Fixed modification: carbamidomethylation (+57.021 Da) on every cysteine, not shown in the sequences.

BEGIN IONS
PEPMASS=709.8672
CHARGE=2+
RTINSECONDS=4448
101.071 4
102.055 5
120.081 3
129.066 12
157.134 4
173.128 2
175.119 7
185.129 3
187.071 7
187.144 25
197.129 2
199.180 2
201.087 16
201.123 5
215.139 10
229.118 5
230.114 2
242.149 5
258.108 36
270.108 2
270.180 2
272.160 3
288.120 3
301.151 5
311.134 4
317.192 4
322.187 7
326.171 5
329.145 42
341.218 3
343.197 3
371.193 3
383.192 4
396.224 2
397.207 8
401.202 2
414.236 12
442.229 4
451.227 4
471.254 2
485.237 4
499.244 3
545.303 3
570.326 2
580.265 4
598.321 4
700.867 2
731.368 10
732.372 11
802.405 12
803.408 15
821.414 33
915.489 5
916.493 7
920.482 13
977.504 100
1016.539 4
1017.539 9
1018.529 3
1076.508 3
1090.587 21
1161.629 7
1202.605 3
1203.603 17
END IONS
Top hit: AGEAIGVIQEEFR
Confidence: 99%
Modified residues: none | Formula: C62H99N17O21 | Monoisotopic mass: 1417.7201 Da | Error: -0.2 ppm | Intensity explained: 67% | Precursor neutral mass: 1417.720 Da | Order not fixed by the main ion series: A1-G2, I8-E10
Fragment matches:
  977.504 y8
  329.145 b4
  258.108 b3
  821.414 y6
  1090.587 y9
  201.087 int. EA
  803.408 y6-H2O
  920.482 y7
  414.236 a5
  129.066 b2
  175.119 y1
  187.071 int. GE
  322.187 y2
  1161.629 y10
  102.055 imm E
  301.151 a4
  242.149 int. IQ
  442.229 b5
  598.321 b7
  157.134 int. AI-CO
  451.227 y3
  311.134 b4-H2O
  101.071 a2
  185.129 int. AI
  371.193 int. IQE
  341.218 int. VIQ
  120.081 imm F
  700.867 parent-H2O++
  230.114 a3
  270.180 int. IGV
  570.326 a7

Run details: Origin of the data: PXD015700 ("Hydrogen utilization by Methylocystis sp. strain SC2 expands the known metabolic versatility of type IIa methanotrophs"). The sample was sourced from Methylocystis hydrogenophila. The sample: strain: SC2; material: cells. enzyme=trypsin. Acquired on Q Exactive.